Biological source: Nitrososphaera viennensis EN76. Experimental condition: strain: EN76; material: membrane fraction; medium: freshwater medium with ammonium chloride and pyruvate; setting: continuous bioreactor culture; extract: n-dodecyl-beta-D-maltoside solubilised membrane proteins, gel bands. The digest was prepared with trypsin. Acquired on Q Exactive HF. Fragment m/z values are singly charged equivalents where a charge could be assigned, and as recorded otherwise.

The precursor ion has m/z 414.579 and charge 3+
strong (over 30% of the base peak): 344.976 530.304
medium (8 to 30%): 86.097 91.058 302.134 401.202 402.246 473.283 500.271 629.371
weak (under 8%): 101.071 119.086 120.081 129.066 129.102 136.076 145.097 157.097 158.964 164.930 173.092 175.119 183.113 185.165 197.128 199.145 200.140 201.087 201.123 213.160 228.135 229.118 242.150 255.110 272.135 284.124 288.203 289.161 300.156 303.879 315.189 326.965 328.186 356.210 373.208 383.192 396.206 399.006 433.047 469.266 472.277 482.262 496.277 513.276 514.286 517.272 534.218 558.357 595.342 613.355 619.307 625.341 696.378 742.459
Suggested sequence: TAEVVLVGALNR - confident, 99%
Formula: C54H96N16O17
Theoretical neutral mass: 1240.7139 Da
Share of listed intensity explained: 58%
Backbone bonds with an ion: 10 of 11
From protein: succinate dehydrogenase (sdhA, A0A060HMQ1)
Residues the ladder does not order: T1-A2
Peaks accounted for:
86.097,immonium L/I
101.071,GA-CO internal
129.066,GA internal
129.102,VG-CO internal
145.097,a2
157.097,VG internal
173.092,b2
175.119,y1
185.165,VL-CO internal
199.145,VV internal
200.140,LN-CO internal
201.087,AE internal
201.123,EV-CO internal
213.160,VL internal
228.135,LN internal
229.118,EV internal
242.150,GAL internal
272.135,y2-NH3
284.124,b3-H2O
289.161,y2
300.156,AEV internal
302.134,b3
315.189,y6++
328.186,EVV internal
373.208,a4
383.192,b4-H2O
401.202,b4
402.246,y3
472.277,a5
473.283,y4
482.262,b5-H2O
500.271,b5
513.276,y5-NH3
530.304,y5
595.342,b6-H2O
613.355,b6
629.371,y6
742.459,y7